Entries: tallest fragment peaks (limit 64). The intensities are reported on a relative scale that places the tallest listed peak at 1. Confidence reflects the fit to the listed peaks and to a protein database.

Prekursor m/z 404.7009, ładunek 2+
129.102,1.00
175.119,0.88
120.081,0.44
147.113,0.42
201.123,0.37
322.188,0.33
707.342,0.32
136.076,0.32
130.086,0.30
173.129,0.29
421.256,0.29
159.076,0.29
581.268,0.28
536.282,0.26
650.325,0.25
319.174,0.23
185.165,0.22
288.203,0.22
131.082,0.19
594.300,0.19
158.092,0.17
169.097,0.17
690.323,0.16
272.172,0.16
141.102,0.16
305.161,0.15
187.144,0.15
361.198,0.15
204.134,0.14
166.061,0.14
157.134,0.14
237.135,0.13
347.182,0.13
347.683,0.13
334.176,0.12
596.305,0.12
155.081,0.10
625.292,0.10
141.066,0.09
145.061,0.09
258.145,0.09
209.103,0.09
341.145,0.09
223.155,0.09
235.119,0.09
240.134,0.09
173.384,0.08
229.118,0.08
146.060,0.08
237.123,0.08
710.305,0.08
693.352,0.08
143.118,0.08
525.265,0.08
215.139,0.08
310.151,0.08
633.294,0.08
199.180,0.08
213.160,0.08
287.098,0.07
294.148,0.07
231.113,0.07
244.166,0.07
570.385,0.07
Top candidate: TGNDVFR
Est. probability: 0.99
Mods: none; Bonds covered: 6 of 6; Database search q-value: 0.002; Order taken from the database: none
Ion assignments: y1 (175.119), y2 (322.188), y3 (421.256), y4 (536.282), y5 (650.325), y6 (707.342), b2 (159.076), y1-NH3 (158.092), y2-NH3 (305.161), y5-NH3 (633.294), y6-NH3 (690.323), b2-H2O (141.066), a2 (131.082), internal GND (287.098), F immonium (120.081)

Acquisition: Sample details: organism: human gut microbiota; material: fecal microbes (stool). The proteins had been digested by trypsin. Acquisition: HCD on Orbitrap Fusion.